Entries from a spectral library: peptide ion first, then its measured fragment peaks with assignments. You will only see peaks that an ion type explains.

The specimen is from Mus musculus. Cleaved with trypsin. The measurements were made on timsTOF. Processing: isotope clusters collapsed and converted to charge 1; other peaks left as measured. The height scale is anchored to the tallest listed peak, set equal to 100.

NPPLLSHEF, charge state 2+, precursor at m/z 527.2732
110.0716 | 67 <imm(H)>
120.0810 | 100 <imm(F)>
166.0862 | 19 <y1>
184.1080 | 34 <a2>
212.1026 | 15 <b2>
277.1183 | 18 <y2-H2O>
292.1298 | 8 <b3-NH3>
338.1823 | 10 <internal LSH>
421.7230 | 14 <y7²⁺>
432.1867 | 15 <y3>
519.2204 | 13 <y4>
548.3181 | 10 <internal PLLSH>
632.3039 | 19 <y5>
677.3630 | 12 <internal PLLSHE>
745.3904 | 9 <y6>
842.4406 | 52 <y7>
939.4912 | 25 <y8>
Confidence in the match: 99%